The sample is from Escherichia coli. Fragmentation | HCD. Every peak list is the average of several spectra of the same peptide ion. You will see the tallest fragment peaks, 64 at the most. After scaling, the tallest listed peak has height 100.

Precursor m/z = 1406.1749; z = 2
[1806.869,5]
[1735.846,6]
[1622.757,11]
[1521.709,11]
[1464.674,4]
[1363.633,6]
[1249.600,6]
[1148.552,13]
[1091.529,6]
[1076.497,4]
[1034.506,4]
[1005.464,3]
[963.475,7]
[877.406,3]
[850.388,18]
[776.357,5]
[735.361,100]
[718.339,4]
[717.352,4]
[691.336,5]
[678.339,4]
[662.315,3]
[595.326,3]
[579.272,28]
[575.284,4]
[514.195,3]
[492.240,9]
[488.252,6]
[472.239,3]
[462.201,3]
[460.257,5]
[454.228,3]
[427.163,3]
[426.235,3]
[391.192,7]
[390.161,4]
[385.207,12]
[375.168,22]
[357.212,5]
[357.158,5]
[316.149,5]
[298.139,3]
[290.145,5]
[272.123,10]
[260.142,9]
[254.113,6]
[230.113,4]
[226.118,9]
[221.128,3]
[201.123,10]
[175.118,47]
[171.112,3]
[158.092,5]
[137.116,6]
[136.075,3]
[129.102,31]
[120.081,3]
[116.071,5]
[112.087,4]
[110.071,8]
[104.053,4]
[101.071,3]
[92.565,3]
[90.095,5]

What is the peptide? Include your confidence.
MKDLSSNTQALTGTNTGGAIDGVSTTDR
Confidence: secure

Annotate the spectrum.
101.071 -> immonium Q; 104.053 -> immonium M; 112.087 -> immonium R-NH3; 158.092 -> y1-NH3; 175.118 -> y1; 201.123 -> LS internal; 230.113 -> TQ internal; 260.142 -> b2; 272.123 -> DGV internal; 290.145 -> y2; 298.139 -> DLS-H2O internal; 316.149 -> DLS internal; 357.158 -> b3-H2O; 357.212 -> KDL internal; 375.168 -> b3; 385.207 -> IDGV internal; 390.161 -> SSNT internal; 391.192 -> y3; 460.257 -> a4; 488.252 -> b4; 492.240 -> y4; 575.284 -> b5; 579.272 -> y5; 662.315 -> b6; 678.339 -> y6; 717.352 -> y7-H2O; 718.339 -> y7-NH3; 735.361 -> y7; 776.357 -> b7; 850.388 -> y8; 877.406 -> b8; 963.475 -> y9; 1005.464 -> b9; 1034.506 -> y10; 1076.497 -> b10; 1091.529 -> y11; 1148.552 -> y12; 1249.600 -> y13; 1363.633 -> y14; 1521.709 -> y16; 1622.757 -> y17; 1735.846 -> y18; 1806.869 -> y19